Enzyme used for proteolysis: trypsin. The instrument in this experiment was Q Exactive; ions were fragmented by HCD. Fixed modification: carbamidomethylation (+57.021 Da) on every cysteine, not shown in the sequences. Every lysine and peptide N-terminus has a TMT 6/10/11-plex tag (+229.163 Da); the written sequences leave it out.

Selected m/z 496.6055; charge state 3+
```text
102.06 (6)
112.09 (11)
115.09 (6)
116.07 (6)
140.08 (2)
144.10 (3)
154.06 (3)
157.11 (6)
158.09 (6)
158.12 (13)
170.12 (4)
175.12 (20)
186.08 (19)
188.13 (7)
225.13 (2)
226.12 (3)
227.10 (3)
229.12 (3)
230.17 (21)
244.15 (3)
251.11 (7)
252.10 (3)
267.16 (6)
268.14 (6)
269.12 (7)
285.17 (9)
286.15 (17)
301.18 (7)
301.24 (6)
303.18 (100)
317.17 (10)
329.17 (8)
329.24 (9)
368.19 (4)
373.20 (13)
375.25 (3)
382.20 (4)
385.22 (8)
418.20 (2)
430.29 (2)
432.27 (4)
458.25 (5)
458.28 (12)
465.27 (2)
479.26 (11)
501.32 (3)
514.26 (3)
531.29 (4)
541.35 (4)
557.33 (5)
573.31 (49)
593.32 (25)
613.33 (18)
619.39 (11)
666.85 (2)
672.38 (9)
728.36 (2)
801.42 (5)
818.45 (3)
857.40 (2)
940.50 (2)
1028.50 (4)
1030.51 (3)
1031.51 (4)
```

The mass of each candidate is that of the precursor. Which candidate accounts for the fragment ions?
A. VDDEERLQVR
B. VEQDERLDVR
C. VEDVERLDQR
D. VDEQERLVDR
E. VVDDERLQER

Answer: C (VEDVERLDQR).

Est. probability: 0.99
Peaks accounted for:
175.12	y1+
303.18	y2+
418.20	y3+
531.29	y4+
458.25	y7++
329.24	b1+
458.28	b2+
573.31	b3+
672.38	b4+
801.42	b5+
479.26	b6++
593.32	b8++
157.11	y1-H2O+
158.09	y1-NH3+
285.17	y2-H2O+
286.15	y2-NH3+
514.26	y4-NH3+
940.50	b6-NH3+
301.24	a1+
430.29	a2+
229.12	int VE
385.22	int VER
102.06	immonium E
112.09	immonium R-NH3
230.17	whole tag